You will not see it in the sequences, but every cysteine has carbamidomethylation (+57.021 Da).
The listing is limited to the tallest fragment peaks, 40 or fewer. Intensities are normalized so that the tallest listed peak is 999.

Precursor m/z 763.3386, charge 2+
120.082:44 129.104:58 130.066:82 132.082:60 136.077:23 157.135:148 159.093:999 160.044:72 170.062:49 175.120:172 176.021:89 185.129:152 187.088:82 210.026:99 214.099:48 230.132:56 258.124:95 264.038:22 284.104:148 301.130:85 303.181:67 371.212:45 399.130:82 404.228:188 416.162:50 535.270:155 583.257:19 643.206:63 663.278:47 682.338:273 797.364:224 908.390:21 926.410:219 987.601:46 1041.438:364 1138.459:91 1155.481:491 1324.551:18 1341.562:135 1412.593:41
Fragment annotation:
- 120.082: F immonium
- 157.135: a2
- 159.093: W immonium
- 175.120: y1
- 185.129: b2
- 230.132: int(AW-CO)
- 258.124: int(AW)
- 301.130: int(WN)
- 303.181: y2
- 371.212: b3
- 404.228: y3
- 416.162: int(WND)
- 535.270: y4
- 583.257: b5-NH3
- 682.338: y5
- 797.364: y6
- 908.390: y7-H2O
- 926.410: y7
- 1041.438: y8
- 1138.459: y9-NH3
- 1155.481: y9
- 1341.562: y10
- 1412.593: y11
Proposed sequence: LAWNDEDFMTQR
Reliability: 99%
Modifications: none
Elemental formula: C66H96N18O22S
Monoisotopic mass: 1524.6667 Da
Matched intensity: 79%
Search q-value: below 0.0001
Observed mass: 1524.663 Da
Order taken from the database: none

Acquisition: Digestion was done with trypsin. What were the spectra measured on? Q Exactive.